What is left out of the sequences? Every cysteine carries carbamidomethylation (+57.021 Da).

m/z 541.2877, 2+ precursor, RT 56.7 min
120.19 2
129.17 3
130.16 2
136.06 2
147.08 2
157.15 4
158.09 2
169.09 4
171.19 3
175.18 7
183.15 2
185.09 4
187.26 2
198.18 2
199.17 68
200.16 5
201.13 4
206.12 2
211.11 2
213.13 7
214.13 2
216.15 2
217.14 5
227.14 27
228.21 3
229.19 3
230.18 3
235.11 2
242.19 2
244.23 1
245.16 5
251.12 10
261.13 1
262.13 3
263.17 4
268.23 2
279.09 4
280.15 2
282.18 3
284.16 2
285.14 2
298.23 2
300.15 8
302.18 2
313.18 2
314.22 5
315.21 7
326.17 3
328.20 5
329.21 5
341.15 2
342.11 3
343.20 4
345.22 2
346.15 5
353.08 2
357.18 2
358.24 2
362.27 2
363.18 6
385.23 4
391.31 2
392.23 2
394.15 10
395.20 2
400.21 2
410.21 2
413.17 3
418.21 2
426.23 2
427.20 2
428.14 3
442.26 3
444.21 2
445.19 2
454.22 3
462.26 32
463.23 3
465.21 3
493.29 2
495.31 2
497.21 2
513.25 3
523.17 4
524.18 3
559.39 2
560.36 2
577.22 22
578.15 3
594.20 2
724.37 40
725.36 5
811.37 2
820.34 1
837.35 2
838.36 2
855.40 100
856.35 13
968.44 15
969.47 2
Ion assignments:
855.40 y7
199.17 a2
724.37 y6
462.26 y4
227.14 b2
577.22 y5
968.44 y8
856.35 y7 13C
175.18 y1
363.18 y3
725.36 y6 13C
346.15 y3-NH3
245.16 y2-NH3
157.15 y1-H2O
262.13 y2
463.23 y4 13C
578.15 y5 13C
837.35 y7-H2O
445.19 y4-NH3
969.47 y8 13C
Possible peptides: {"IIMFDVTSR": "secure, 99%"}
Modified residues: none
Molecular formula: C48H80N12O14S
Monoisotopic mass: 1080.5638 Da
Bonds covered: 8 of 8
Protein: GTP-binding nuclear protein Ran (RAN, P62826)
Location: 87-95
Species: Homo sapiens
Cleavage: one end was not made by the enzyme

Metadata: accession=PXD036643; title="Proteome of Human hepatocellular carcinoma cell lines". The biological material was derived from Homo sapiens. Sample details: run type: fraction series; strain: HCCLM3; material: cultured cells; health: hepatocellular carcinoma; medium: DMEM with 10% fetal bovine serum; extract: whole-cell lysate tryptic peptides, high-pH reversed-phase fractionated; fraction: 6. Enzyme used for proteolysis: trypsin. Spectra were acquired by HCD fragmentation; the instrument was Q Exactive HF. MS2 resolution: low (0.5 m/z tolerance).